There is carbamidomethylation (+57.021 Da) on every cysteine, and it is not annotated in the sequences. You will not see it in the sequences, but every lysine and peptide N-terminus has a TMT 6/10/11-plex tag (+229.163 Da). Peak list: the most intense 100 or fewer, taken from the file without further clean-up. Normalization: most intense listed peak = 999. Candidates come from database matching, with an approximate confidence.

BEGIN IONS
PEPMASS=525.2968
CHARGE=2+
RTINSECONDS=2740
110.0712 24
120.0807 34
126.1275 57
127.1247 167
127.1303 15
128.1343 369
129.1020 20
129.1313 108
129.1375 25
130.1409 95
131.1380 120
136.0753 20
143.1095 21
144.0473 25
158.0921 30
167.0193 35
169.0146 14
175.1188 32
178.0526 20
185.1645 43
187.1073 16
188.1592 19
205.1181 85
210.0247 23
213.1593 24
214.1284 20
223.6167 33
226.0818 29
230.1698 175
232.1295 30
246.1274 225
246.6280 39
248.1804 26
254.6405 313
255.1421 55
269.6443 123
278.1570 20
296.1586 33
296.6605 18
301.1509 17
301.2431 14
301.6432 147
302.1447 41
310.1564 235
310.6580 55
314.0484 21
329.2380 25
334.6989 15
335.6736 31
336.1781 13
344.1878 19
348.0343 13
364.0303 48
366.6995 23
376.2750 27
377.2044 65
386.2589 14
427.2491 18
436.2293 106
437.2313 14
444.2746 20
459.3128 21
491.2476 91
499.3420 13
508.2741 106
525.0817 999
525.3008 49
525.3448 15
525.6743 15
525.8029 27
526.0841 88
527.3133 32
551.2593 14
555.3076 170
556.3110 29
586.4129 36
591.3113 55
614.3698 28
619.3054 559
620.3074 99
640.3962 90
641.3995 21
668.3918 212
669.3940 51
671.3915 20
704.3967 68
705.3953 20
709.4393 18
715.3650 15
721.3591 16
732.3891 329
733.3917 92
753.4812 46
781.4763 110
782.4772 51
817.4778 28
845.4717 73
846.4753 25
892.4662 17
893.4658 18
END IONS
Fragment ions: 205.1181 y2, 377.2044 b1, 491.2476 b2, 619.3054 b3, 732.3891 b4, 845.4717 b5, 187.1073 y2-H2O, 427.2491 b2-CH4SO, 555.3076 b3-CH4SO, 668.3918 b4-CH4SO, 715.3650 b4-NH3, 781.4763 b5-CH4SO, 591.3113 a3, 704.3967 a4, 817.4778 a5, 230.1698 intact tag, 126.1275 tag reporter, 127.1247 tag reporter, 127.1303 tag reporter, 128.1343 tag reporter, 129.1313 tag reporter, 129.1375 tag reporter, 130.1409 tag reporter, 131.1380 tag reporter, 556.3110 b3-CH4SO iso1, 620.3074 b3 iso1, 669.3940 b4-CH4SO iso1, 705.3953 a4 iso1, 733.3917 b4 iso1, 782.4772 b5-CH4SO iso1, 846.4753 b5 iso1
Top candidate: M(ox)NQLLVS
ID confidence: highly likely, 90%
Modified residues: oxidation on M1 | Calculated monoisotopic mass: 1048.5790 Da | Mass error: +0.1 ppm | Matched intensity: 46% | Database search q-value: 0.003 | Measured neutral mass: 1048.579 Da | Order not shown by the fragments: V6-S7

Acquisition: Protein cleavage by trypsin.